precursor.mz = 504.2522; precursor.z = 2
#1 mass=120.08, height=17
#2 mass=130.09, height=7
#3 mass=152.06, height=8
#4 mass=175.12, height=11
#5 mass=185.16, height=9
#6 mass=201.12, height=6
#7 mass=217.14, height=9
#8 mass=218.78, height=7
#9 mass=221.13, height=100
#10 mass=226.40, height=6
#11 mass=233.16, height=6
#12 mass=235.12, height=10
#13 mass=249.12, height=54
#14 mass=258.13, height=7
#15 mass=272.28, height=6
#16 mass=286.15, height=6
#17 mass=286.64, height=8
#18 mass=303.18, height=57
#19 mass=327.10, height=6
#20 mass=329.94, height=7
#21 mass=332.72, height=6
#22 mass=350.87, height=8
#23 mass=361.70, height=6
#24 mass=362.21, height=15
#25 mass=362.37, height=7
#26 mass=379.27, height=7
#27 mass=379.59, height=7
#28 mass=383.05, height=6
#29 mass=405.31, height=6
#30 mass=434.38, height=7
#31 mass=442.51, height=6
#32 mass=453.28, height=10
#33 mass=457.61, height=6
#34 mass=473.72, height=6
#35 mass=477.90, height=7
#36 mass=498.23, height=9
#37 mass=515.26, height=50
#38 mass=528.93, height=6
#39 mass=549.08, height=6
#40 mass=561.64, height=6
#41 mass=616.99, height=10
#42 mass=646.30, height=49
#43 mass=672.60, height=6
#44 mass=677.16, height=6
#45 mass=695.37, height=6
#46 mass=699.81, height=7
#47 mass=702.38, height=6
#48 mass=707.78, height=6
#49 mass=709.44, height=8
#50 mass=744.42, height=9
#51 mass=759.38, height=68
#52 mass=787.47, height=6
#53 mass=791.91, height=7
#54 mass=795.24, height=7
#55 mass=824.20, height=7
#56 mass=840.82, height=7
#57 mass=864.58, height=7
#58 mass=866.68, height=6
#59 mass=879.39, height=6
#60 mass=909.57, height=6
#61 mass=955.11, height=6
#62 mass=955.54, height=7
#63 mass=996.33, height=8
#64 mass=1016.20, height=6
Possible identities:
1. TFIMPDQR	99%
Error: -0.7 ppm
Explained intensity: 55%
Cleavages seen: 5 of 7
Species: Chlamydomonas reinhardtii
Observed mass: 1006.490 Da
Residues the ladder does not order: T1-F2, P5-D6
Ions assigned:
221.13 a2
759.38 y6
303.18 y2
249.12 b2
515.26 y4
646.30 y5
120.08 immonium F
362.21 b3
175.12 y1
498.23 y4-17
258.13 y4^2
286.15 y2-17

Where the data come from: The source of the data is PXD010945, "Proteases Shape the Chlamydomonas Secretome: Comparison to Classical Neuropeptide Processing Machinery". This one is from Chlamydomonas reinhardtii. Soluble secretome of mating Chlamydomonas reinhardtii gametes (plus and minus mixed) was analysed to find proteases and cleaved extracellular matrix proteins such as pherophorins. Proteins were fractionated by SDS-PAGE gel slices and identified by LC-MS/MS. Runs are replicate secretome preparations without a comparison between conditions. Conditions of this sample: material: soluble secretome of mating gametes; extract: SDS-PAGE gel slice, tryptic digest. Enzyme used for proteolysis: trypsin. Which instrument? Orbitrap Fusion.